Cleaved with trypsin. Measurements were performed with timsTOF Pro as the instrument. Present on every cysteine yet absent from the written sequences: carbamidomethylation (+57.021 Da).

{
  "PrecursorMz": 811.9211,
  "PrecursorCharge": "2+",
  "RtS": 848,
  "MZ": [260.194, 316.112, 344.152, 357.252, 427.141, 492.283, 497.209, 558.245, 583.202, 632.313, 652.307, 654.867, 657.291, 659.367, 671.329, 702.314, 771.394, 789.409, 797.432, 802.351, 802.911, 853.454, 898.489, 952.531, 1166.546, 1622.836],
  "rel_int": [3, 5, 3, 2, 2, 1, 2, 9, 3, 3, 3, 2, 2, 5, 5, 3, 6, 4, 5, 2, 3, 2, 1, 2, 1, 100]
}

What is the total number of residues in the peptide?
Its length is 15 residues.

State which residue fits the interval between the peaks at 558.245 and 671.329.
Measured gap 113.084 versus residue mass 113.084: a match to leucine or isoleucine (L/I).

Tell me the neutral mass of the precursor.
1621.828 Da, the result of (m/z minus 1.00728) times 2.

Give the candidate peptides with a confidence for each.
GEELEIVGHNSTPLK
Posterior probability: 99%

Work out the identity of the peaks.
260.194 is y2, 316.112 is b3, 357.252 is y3, 558.245 is b5, 659.367 is y6, 671.329 is b6, 802.911 is precursor-H2O²⁺, 853.454 is y8, 952.531 is y9, 1622.836 is precursor